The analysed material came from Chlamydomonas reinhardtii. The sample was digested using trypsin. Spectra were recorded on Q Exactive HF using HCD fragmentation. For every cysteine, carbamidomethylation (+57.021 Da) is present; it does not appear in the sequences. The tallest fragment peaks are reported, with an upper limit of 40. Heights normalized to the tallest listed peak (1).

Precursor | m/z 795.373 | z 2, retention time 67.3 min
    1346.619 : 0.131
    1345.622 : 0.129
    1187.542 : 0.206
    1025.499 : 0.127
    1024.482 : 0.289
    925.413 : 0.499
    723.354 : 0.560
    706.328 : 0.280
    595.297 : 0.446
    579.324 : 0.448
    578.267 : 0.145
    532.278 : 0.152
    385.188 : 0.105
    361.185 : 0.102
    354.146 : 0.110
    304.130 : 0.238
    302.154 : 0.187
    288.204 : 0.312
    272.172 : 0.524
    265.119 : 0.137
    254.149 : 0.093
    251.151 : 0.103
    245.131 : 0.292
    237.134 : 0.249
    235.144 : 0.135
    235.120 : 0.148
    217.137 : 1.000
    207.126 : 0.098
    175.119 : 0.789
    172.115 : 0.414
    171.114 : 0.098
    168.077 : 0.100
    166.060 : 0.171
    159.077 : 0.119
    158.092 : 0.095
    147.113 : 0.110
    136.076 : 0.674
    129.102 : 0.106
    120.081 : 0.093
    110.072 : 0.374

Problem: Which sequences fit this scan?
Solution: MLGTYVSDQPHADR
Estimated confidence: high

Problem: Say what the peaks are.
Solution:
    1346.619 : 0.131 y12 isotope
    1345.622 : 0.129 y12
    1187.542 : 0.206 y10
    1025.499 : 0.127 unassigned
    1024.482 : 0.289 y9
    925.413 : 0.499 y8
    723.354 : 0.560 y6
    706.328 : 0.280 y6-NH3
    595.297 : 0.446 y5
    579.324 : 0.448 unassigned
    578.267 : 0.145 y5-NH3
    532.278 : 0.152 unassigned
    385.188 : 0.105 b4-H2O
    361.185 : 0.102 y3
    354.146 : 0.110 unassigned
    304.130 : 0.238 unassigned
    302.154 : 0.187 b3
    288.204 : 0.312 unassigned
    272.172 : 0.524 unassigned
    265.119 : 0.137 internal TY
    254.149 : 0.093 unassigned
    251.151 : 0.103 unassigned
    245.131 : 0.292 b2
    237.134 : 0.249 unassigned
    235.144 : 0.135 unassigned
    235.120 : 0.148 internal PH
    217.137 : 1.000 a2
    207.126 : 0.098 internal PH-CO
    175.119 : 0.789 y1
    172.115 : 0.414 unassigned
    171.114 : 0.098 internal LG
    168.077 : 0.100 unassigned
    166.060 : 0.171 unassigned
    159.077 : 0.119 internal GT
    158.092 : 0.095 y1-NH3
    147.113 : 0.110 unassigned
    136.076 : 0.674 immonium Y
    129.102 : 0.106 unassigned
    120.081 : 0.093 unassigned
    110.072 : 0.374 immonium H

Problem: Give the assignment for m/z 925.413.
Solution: m/z 925.413: y8, the last 8 residues (SDQPHADR), charge 1+.